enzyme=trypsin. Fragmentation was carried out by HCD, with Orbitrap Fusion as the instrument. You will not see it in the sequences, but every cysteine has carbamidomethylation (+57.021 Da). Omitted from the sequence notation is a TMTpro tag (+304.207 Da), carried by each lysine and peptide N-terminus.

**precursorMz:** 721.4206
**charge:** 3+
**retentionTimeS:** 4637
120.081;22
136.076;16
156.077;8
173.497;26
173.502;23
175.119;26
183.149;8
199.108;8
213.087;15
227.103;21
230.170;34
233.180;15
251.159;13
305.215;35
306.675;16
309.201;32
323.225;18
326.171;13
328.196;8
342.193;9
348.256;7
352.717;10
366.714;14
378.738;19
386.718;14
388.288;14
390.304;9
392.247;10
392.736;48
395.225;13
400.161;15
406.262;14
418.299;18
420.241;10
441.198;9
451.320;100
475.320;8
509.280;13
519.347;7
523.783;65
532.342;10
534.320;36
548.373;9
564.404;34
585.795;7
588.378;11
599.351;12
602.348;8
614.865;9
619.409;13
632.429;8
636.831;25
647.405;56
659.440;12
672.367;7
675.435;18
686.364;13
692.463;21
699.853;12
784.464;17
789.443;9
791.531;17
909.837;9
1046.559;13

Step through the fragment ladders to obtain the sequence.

The uncharged mass of the precursor at m/z 721.4206 (3+) is 2161.240 Da.

Beginning at water plus a proton (19.018), read the y ions from the C-terminus:
y1 451.320: +432.302 = K(+304.21)
y2 564.404: +113.084 = L/I
y3 692.463: +128.059 = Q
y4 791.531: +99.068 = V
What remains between the final y ion and the whole peptide (MH+)? 1370.72 = an unread stretch

b series, N-terminal end first, starting from the mass of a proton (1.007):
b1 406.262: +405.255 = T with the terminal +304.21
b2 534.320: +128.058 = Q
b3 647.405: +113.085 = L/I
b4 784.464: +137.059 = H
b6 1046.559: +262.095 = a mass that would fit D + F, or M + M

From b 1046.559, y 791.531 and the neutral mass: 325.16 = an unread stretch

Together the steps give TQLH[262.095][325.16]VQLK, with each open stretch written as its mass. Any L could be I.

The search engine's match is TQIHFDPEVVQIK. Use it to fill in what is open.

The gap of 262.095 is FD, calculated 262.095.
The gap of 325.16 is PEV, calculated 325.164.
Peptide mass: 2161.239 Da (calculated).

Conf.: firm, 99%
What each peak is:
451.320,y1
523.783,b6^2
647.405,b3
392.736,b4^2
534.320,b2
305.215,cleaved tag
564.404,y2
636.831,b8^2
120.081,F immonium
227.103,int. PE
692.463,y3
675.435,y3-NH3
784.464,b4
791.531,y4
400.161,int. HFD
213.087,int. DP
406.262,b1
1046.559,b6
686.364,b9^2
619.409,a3
326.171,int. PEV
441.198,int. DPEV
199.108,int. PE-CO